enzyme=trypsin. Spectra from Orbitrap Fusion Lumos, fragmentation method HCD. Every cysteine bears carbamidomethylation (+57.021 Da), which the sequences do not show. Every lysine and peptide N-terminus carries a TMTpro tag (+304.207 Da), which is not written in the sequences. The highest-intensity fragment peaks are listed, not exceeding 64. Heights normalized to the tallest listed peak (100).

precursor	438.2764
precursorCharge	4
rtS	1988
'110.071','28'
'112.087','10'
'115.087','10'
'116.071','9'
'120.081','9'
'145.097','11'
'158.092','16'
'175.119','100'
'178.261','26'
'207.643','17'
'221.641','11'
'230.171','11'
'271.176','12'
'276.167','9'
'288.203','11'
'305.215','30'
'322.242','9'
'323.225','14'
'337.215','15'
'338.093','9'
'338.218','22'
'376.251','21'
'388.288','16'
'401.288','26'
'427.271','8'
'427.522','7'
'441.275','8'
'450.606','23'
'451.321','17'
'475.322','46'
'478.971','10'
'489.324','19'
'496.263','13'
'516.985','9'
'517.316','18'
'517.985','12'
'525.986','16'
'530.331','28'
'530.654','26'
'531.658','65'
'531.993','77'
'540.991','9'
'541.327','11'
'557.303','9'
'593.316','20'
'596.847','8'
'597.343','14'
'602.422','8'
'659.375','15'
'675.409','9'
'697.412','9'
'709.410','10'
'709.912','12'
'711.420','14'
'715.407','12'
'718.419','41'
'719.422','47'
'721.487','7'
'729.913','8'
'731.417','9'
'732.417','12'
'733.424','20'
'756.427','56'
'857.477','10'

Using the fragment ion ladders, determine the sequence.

Precursor m/z 438.2764 at 4+ works out to 1749.076 Da neutral mass.

Here is the y series, read from the C-terminus and starting from water plus a proton (19.018):
y1 175.119: +156.101 = R
y2 288.203: +113.084 = L/I
y3 401.288: +113.085 = L/I
y4 530.331: +129.043 = E
y5 659.375: +129.044 = E
y6 756.427: +97.052 = P
y7 857.477: +101.050 = T
From the last y ion to the intact peptide (MH+): 892.61 = possibly K(+304.21) + R, after taking off the terminal +304.21 (order not shown)

So far the sequence reads <gap 892.61>TPEELLR, with masses in place of the unread parts. L stands for leucine or isoleucine, which have the same mass.

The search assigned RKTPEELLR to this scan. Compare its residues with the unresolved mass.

The gap of 892.61 is [TMTpro]-RK[TMTpro], calculated 892.610.
Peptide mass: 1749.076 Da (calculated).

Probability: 0.99
Peak annotations: {"175.12": "y1", "288.20": "y2", "401.29": "y3", "530.33": "y4", "659.38": "y5", "756.43": "y6", "857.48": "y7", "675.41": "b6^2", "450.61": "b6^3", "158.09": "y1-17", "271.18": "y2-17", "489.32": "b3-17^2", "112.09": "Imm-R-17", "305.22": "whole tag"}